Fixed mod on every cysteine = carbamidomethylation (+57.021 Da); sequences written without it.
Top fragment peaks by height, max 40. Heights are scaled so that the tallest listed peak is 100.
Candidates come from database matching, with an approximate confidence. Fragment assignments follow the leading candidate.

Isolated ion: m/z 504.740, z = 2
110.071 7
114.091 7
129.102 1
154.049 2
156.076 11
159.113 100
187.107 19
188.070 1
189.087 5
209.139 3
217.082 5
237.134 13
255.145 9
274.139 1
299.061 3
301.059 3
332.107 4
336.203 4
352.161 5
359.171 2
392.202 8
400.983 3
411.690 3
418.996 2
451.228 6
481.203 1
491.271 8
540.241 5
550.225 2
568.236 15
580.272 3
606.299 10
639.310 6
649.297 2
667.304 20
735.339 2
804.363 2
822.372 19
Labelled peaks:
- y1, 156.076
- y2, 255.145
- y3, 392.202
- y4, 491.271
- y5, 606.299
- y6, 735.339
- y7, 822.372
- y7 2+, 411.690
- b2, 187.107
- b3, 274.139
- y2-H2O, 237.134
- y6-H2O 2+, 359.171
- y7-H2O, 804.363
- a2, 159.113
- int. SE-CO, 189.087
- int. SE, 217.082
- int. SED, 332.107
- int. VHV, 336.203
- int. DVH, 352.161
- int. DVHV, 451.228
- int. EDVH, 481.203
- imm. H, 110.071
Proposed sequence: SVSEDVHVH - very high, 99%
Share of listed intensity explained: 76% | Protein: Acyl-coenzyme A thioesterase 8 (ACOT8, O14734) | Position in protein: 70-78 | Measured neutral mass: 1007.465 Da

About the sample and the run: Taxon: Homo sapiens. Fragmentation by HCD.